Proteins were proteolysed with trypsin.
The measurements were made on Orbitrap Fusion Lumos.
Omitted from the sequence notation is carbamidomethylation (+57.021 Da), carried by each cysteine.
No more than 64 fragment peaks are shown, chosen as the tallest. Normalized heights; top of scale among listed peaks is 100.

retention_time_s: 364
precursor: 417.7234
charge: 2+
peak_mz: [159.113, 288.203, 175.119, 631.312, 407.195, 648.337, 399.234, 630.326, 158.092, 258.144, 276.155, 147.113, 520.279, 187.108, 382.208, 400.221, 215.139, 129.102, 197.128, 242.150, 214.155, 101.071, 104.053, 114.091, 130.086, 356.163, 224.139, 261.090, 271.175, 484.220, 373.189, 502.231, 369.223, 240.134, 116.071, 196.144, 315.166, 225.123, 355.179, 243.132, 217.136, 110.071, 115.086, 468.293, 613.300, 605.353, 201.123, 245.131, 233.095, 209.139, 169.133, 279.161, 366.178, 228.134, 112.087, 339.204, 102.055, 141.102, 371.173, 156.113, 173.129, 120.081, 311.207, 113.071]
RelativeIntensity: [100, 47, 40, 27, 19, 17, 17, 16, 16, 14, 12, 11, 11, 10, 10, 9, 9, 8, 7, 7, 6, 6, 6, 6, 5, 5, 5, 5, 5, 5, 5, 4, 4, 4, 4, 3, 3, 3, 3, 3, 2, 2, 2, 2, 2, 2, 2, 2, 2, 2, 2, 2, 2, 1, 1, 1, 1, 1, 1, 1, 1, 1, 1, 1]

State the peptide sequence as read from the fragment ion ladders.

The precursor is at m/z 417.7234, its charge is 2+, and its neutral mass is 833.432 Da.

Stepping through the y ions from the C-terminus, beginning from water plus a proton (19.018):
y1 147.113: +128.095 = K
y2 276.155: +129.042 = E
y3 407.195: +131.040 = M
y4 520.279: +113.084 = L/I
y5 648.337: +128.058 = Q
The whole peptide (MH+) lies 186.10 above the last y ion, matching a gap, perhaps S + V

b series | from N-terminus | start H+ (1.007):
b2 187.108: +186.101 = a gap, perhaps S + V
b3 315.166: +128.058 = Q

So far the sequence reads <gap 186.101>QLMEK, with masses in place of the unread parts. Each L may be isoleucine.

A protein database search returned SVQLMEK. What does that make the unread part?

The gap of 186.101 is SV, calculated 186.100.
Calculated mass 833.432 Da; observed 833.432 Da.

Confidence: 99%
Peak identities:
- imm. Q, 101.071
- imm. E, 102.055
- imm. M, 104.053
- y1-H2O, 129.102
- y1-NH3, 130.086
- y1, 147.113
- a2, 159.113
- b2, 187.108
- int(QL-CO), 214.155
- int(LM-CO), 217.136
- int(VQ), 228.134
- int(ME-CO), 233.095
- int(QL), 242.150
- int(LM), 245.131
- y2-H2O, 258.144
- int(ME), 261.090
- y2, 276.155
- b3, 315.166
- int(QLM), 373.189
- y3, 407.195
- int(QLME), 502.231
- y4, 520.279
- y5-H2O, 630.326
- y5-NH3, 631.312
- y5, 648.337